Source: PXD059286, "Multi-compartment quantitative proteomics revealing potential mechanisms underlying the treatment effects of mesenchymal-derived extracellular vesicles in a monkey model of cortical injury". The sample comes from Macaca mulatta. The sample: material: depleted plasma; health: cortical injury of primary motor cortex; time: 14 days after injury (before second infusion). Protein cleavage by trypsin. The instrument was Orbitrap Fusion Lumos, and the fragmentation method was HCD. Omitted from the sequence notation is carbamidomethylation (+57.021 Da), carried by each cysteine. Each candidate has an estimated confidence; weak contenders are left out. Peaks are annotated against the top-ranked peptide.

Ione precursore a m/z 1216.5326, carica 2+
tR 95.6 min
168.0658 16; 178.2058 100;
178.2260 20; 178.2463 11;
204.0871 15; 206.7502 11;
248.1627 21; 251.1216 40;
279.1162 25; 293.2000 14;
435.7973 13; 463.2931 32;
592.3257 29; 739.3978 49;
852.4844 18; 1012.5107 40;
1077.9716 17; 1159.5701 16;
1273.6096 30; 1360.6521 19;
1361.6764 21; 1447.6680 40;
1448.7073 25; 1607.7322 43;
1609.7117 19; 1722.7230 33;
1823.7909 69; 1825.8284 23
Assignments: 248.1627 [y2], 463.2931 [y4], 592.3257 [y5], 739.3978 [y6], 852.4844 [y7], 1012.5107 [y8], 1159.5701 [y9], 1273.6096 [y10], 1360.6521 [y11], 1447.6680 [y12], 1607.7322 [y13], 1722.7230 [y14], 1823.7909 [y15], 279.1162 [b2], 251.1216 [a2]
First choice: MFGSSVTDCSSNFCLFESKTK
Probability: 99%
Modifications: only the fixed ones | Monoisotopic mass: 2431.0494 Da | Mass error: +0.5 ppm | Intensity explained: 62% | Backbone bonds with an ion: 14 of 20 | Observed mass: 2431.051 Da